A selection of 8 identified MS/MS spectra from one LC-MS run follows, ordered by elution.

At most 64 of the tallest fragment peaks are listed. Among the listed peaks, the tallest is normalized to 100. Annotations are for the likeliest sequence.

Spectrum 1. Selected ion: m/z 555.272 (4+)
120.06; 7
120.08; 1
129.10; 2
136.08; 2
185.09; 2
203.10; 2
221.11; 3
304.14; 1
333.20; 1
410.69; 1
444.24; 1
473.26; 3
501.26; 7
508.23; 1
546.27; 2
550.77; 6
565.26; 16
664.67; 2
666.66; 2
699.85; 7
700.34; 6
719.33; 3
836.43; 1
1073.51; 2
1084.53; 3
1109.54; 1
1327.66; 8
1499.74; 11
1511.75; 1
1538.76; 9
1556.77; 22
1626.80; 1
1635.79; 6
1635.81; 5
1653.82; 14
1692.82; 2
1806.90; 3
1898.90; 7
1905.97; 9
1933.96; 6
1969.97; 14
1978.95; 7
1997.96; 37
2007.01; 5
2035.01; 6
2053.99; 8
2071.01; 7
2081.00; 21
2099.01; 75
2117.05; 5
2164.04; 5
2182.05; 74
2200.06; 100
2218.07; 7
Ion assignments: y1 +T = 120.06; y2 +T = 221.11; y10 = 1084.53; y12 +SR = 1327.66; y13(2+) +A = 699.85; y14 +T = 1499.74; y15 +G = 1556.77; y16 +P = 1653.82; b2 +RM[Oxidation] = 304.14; b4 +FG = 508.23; b5 +G = 565.26; b7 +PG = 719.33; b8(2+) +T = 410.69; b18 = 1898.90; b19 +V = 1997.96; b19(3+) = 666.66; b20 +T = 2099.01; b20(3+) = 700.34; y2-H2O = 203.10; y15-H2O = 1538.76; y16-H2O = 1635.81; y17-H2O = 1692.82; b4-CH4SO = 444.24; b5-CH4SO = 501.26; b19-CH4SO = 1933.96; b20-CH4SO = 2035.01; b20-H2O = 2081.00; a19 = 1969.97; a20 = 2071.01; precursor-H2O(4+) = 550.77; precursor(2+) = 1109.54; precursor = 2218.07; PS internal = 185.09; F immonium = 120.08; Y immonium = 136.08
First choice: RM[Oxidation]FGGPGTASRPSSSRSYVTT
Estimated confidence: very high, 99%
Could also be: none found
Chemical formula: C92H148N30O32S
Monoisotopic mass: 2217.0597 Da
Share of listed intensity explained: 58%

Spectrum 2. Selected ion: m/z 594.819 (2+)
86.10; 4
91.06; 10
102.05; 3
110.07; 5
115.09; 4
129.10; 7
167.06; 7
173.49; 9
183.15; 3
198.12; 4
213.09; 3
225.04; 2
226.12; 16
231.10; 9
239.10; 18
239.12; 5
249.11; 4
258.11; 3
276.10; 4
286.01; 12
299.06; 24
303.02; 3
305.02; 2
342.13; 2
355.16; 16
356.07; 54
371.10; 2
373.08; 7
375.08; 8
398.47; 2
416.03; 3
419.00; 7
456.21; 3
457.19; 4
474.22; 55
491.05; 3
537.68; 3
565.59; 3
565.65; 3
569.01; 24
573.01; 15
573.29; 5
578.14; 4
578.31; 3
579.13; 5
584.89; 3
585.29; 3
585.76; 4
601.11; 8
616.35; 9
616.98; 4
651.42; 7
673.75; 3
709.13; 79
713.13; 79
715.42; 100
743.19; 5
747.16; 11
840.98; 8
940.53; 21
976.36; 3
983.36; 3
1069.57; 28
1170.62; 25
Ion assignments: y2 +ET = 249.11; y4 +PQ = 474.22; y5 +V = 573.29; b5 = 616.35; b6 +V = 715.42; b8 +PQ = 940.53; b9 +E = 1069.57; y1-H2O = 102.05; y2-H2O = 231.10; y4-H2O = 456.21; y4-NH3 = 457.19; b6-CH4SO = 651.42; PQE internal = 355.16; L/I immonium = 86.10
First choice: KLM[Oxidation]QVVPQET
Estimated confidence: high, 90%
Could also be: none found
Chemical formula: C51H89N13O17S
Monoisotopic mass: 1187.6220 Da
Share of listed intensity explained: 34%

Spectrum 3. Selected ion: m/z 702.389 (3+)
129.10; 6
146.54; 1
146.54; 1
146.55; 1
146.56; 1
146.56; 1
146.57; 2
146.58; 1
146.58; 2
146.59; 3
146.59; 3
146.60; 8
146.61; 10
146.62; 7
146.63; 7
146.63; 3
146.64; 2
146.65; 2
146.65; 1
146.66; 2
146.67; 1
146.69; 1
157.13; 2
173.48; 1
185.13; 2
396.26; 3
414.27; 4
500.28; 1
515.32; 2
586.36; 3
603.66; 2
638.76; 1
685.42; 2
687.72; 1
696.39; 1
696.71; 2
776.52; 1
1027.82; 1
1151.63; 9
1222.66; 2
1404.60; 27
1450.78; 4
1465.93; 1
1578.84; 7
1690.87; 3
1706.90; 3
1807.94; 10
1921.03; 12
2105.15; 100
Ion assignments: y4 = 500.28; y10 = 1151.63; y11 +A = 1222.66; y13 +DL = 1450.78; y14 +Q = 1578.84; y15 +Q = 1706.90; y16 +T = 1807.94; y17 +I = 1921.03; b2 +AL = 185.13; y1-H2O = 129.10; a2 = 157.13; precursor-H2O(3+) = 696.39; precursor-NH3(3+) = 696.71; precursor = 2105.15
First choice: ALITQQDLAPQQRAAPQQK
Estimated confidence: high, 90%
Could also be: none found
Chemical formula: C90H153N29O29
Monoisotopic mass: 2104.1389 Da
Share of listed intensity explained: 59%

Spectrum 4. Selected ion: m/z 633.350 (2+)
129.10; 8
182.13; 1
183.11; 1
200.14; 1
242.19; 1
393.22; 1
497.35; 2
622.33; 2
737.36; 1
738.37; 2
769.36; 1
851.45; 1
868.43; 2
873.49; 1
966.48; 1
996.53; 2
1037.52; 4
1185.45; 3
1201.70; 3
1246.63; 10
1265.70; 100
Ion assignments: y3 +M[Oxidation]KV = 393.22; y6 +FND = 769.36; y7 +V = 868.43; y8 +K = 996.53; b5 = 497.35; b8 +FND = 873.49; a2 = 129.10; a3 = 242.19; precursor = 1265.70
First choice: GVIKVFNDM[Oxidation]KV
Estimated confidence: high, 90%
Could also be: none found
Chemical formula: C57H96N14O16S
Monoisotopic mass: 1264.6849 Da
Share of listed intensity explained: 79%

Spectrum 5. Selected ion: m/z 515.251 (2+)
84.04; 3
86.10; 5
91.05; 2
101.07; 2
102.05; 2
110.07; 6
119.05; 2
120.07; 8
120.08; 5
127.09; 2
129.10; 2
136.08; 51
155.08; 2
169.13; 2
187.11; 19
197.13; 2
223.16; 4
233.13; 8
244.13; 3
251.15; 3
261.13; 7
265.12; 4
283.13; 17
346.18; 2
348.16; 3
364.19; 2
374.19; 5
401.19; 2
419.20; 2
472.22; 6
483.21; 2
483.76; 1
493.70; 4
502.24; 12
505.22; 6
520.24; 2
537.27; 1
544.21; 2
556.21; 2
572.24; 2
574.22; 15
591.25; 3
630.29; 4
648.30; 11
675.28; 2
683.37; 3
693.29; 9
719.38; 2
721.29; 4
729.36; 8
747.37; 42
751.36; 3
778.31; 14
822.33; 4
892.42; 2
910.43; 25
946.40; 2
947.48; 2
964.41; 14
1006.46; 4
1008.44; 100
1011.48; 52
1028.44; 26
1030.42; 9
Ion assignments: y1 +T = 120.07; y2 +Y = 283.13; b2 +M[Oxidation]L = 261.13; b3 +S = 348.16; b4 +A = 419.20; b5 +T = 520.24; b6 +Q = 648.30; b7 +V = 747.37; b8 +Y = 910.43; y1-H2O = 102.05; y2-H2O = 265.12; y3-H2O = 364.19; y7-H2O = 751.36; b2-CH4SO = 197.13; b4-H2O = 401.19; b5-H2O = 502.24; b6-H2O = 630.29; b7-CH4SO = 683.37; b7-H2O = 729.36; b8-H2O = 892.42; a2 = 233.13; a7 = 719.38; Q-NH3 immonium = 84.04; L/I immonium = 86.10; Q immonium = 101.07; Y immonium = 136.08
First choice: M[Oxidation]LSATQVYT
Estimated confidence: very high, 99%
Could also be: none found
Chemical formula: C44H72N10O16S
Monoisotopic mass: 1028.4848 Da
Share of listed intensity explained: 40%

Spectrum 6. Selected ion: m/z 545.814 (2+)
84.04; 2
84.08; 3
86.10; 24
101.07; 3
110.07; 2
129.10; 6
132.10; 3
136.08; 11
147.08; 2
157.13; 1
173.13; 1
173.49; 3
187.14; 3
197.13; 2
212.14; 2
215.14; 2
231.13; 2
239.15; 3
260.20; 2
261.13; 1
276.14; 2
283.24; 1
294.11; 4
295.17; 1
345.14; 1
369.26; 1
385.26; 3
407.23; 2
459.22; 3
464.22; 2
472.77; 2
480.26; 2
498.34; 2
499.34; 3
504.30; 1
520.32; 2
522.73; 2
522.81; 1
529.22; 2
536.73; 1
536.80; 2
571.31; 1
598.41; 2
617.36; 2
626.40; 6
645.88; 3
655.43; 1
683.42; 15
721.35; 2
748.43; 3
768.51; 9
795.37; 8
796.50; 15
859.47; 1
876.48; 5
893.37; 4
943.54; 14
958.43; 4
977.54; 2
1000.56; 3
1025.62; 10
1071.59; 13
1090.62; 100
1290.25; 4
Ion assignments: y1 +I = 132.10; y2 +K = 260.20; y3 +M[Oxidation] = 407.23; y4 +I = 520.32; y6 +DI = 748.43; y7 +Q = 876.48; y8 +T = 977.54; b2 +LT = 215.14; b5 +QDI = 571.31; b8(2+) +IM[Oxidation]K = 480.26; y7-NH3 = 859.47; b2-H2O = 197.13; a2 = 187.14; precursor-H2O(2+) = 536.80; precursor = 1090.62; Q-NH3 immonium = 84.04; K-NH3 immonium = 84.08; L/I immonium = 86.10; Q immonium = 101.07
First choice: LTQDIIM[Oxidation]KI
Estimated confidence: very high, 99%
Could also be: none found
Chemical formula: C48H87N11O15S
Monoisotopic mass: 1089.6104 Da
Share of listed intensity explained: 48%
Another precursor seems to contribute: RVLSGLGLM[Oxidation]GA (2+, m/z 545.31): y2 = 147.08; y3 = 294.11; b3 = 369.26; y5 = 464.22; b6 = 626.40; b7 = 683.42; y8 = 721.35; b8 = 796.50; b9 = 943.54; b10 = 1000.56

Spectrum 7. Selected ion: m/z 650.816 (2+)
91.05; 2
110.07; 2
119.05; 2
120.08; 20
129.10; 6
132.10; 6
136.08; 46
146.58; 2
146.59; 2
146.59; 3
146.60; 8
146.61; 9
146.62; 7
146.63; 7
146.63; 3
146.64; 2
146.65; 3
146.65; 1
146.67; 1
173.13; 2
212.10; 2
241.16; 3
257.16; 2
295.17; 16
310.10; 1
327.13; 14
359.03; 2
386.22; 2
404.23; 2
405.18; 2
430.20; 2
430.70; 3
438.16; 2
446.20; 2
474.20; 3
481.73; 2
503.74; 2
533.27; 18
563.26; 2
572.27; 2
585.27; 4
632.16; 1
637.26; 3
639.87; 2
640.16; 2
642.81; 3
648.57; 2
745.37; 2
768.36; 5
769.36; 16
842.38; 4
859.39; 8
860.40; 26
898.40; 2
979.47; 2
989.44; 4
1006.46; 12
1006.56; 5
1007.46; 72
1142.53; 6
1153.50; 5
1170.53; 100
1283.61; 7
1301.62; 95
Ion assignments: y1 +L = 132.10; y2 +Y = 295.17; y6 = 768.36; b2 +KQ = 257.16; b3 +F = 404.23; b4 +E = 533.27; b7 +PND = 859.39; b7(2+) = 430.20; b8 +F = 1006.46; b8(2+) = 503.74; b9(2+) +Y = 585.27; b3-H2O = 386.22; b8-NH3 = 989.44; PND internal = 327.13; QFE internal = 405.18; PNDF internal = 474.20; PNDFY internal = 637.26; F immonium = 120.08; Y immonium = 136.08
First choice: KQFEPNDFYL
Estimated confidence: very high, 99%
Could also be: none found
Chemical formula: C62H85N13O18
Monoisotopic mass: 1299.6136 Da
Share of listed intensity explained: 28%

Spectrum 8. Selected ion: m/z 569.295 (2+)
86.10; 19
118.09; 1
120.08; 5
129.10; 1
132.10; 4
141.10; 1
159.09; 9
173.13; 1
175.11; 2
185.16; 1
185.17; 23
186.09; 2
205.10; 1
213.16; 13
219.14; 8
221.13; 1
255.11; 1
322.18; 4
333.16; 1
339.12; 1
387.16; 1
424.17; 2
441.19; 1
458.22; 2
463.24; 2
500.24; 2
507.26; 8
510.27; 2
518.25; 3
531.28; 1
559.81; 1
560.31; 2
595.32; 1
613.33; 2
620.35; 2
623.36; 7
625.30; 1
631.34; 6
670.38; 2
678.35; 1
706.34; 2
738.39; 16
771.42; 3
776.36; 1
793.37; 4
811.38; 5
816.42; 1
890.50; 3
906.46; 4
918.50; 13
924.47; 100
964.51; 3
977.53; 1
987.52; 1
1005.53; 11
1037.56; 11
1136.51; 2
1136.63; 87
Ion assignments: y1 +V = 118.09; y2 +G = 175.11; y3 +F = 322.18; y5 +GQ = 507.26; y6 +I = 620.35; b5 = 518.25; b6 +I = 631.34; b8 +GQ = 816.42; b4-H2O = 387.16; b5-H2O = 500.24; b6-H2O = 613.33; L/I immonium = 86.10; F immonium = 120.08
First choice: STSELIGQFGV
Estimated confidence: high, 90%
Could also be: none found
Chemical formula: C50H80N12O18
Monoisotopic mass: 1136.5714 Da
Share of listed intensity explained: 13%
Another precursor seems to contribute: VLWDRTFSL (2+, m/z 568.81): y1 = 132.10; b2 = 213.16; y2 = 219.14; y5 = 623.36; b5 = 670.38; y6 = 738.39; b6 = 771.42; b7 = 918.50; y7 = 924.47; b8 = 1005.53; y8 = 1037.56

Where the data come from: The sample originates from Homo sapiens. Sample details: run type: fraction series; strain: SK-N-MC expressing HLA-A*02:01; material: cells; health: Ewing sarcoma; treatment: untreated; extract: HLA class I peptides (bb7.2 immunoprecipitation); fraction: 6. Was there a digestion step? No, the peptides were measured without protease treatment. Recorded on Orbitrap Fusion.